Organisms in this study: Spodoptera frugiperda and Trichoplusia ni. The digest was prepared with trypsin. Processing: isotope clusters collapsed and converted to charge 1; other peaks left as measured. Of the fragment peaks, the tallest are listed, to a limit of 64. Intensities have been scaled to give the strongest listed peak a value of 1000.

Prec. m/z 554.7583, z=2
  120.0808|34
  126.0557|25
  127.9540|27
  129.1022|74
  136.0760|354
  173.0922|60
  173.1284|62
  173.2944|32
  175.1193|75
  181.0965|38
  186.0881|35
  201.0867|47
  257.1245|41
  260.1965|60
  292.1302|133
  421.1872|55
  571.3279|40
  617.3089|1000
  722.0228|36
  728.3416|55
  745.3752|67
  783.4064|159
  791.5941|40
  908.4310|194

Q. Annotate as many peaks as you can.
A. y1 175.1193 | y3 421.1872 | y5 617.3089 | y7 908.4310 | b2 201.0867 | y6-17 728.3416 | a2 173.0922 | internal YQ 292.1302 | imm. Y 136.0760

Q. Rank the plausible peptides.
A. EAYQPVMDR [very strong, 99%]

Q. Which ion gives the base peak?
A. You are looking at y5 at m/z 617.3089, which corresponds to the last 5 residues (PVMDR), charge 1+.

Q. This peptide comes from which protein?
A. Uncharacterized protein LOC113499818 (LOC113499818, A0A7E5W6C4, Trichoplusia ni), residues 171 to 179.

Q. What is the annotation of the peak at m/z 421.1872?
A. The peak at m/z 421.1872 comes from y3, that is, the last 3 residues (MDR), charge 1+.